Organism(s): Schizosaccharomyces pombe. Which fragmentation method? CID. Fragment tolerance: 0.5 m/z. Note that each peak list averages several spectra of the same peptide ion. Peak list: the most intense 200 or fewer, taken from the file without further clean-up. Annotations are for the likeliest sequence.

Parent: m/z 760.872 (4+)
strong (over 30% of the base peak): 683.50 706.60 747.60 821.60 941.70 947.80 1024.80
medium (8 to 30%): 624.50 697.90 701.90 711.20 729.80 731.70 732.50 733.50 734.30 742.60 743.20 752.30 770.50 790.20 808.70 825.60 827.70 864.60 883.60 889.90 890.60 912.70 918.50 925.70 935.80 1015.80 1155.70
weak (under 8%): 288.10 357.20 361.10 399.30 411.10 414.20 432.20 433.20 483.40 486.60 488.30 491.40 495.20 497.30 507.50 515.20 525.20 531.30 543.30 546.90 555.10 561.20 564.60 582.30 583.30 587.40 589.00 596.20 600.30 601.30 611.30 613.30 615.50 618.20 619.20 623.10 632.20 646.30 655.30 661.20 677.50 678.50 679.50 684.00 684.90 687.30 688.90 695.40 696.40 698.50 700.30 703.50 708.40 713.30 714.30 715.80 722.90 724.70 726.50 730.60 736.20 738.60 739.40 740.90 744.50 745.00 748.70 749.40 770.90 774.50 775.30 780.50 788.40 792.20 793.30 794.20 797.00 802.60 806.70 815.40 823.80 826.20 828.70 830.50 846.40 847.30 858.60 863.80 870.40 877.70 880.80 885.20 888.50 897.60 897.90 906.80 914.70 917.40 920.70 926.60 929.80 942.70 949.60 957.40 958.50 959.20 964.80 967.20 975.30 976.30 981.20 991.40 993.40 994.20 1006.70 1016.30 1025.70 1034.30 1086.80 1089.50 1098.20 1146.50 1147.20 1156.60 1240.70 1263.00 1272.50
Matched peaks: 624.50: y11²⁺, 697.90: y12²⁺, 733.50: y13²⁺, 790.20: y14²⁺, 825.60: y15²⁺, 889.90: y16²⁺, 925.70: y17²⁺, 1024.80: y19²⁺, 683.50: y19³⁺, 1155.70: y21²⁺, 808.70: y22³⁺, 827.70: y23³⁺, 918.50: y26³⁺, 947.80: y27³⁺, 288.10: b3, 561.20: b6, 618.20: b7, 993.40: b10, 821.60: y23-H2O³⁺
Suggested sequence: SISSGEGIDM(+15.99)PTAEALAFGTLLEEGHHVR 99%
Mods: oxidation on M10
Calculated mass: 3039.4608 Da
Share of listed intensity explained: 37%
Protein match: 2-oxoglutarate dehydrogenase, mitochondrial (kgd1, O74378)
Position in protein: 637-665
Taxon: Schizosaccharomyces pombe
Residues whose order the peaks leave open: S1-I2, S4-E6, D9-M10, P11-T12, G19-R29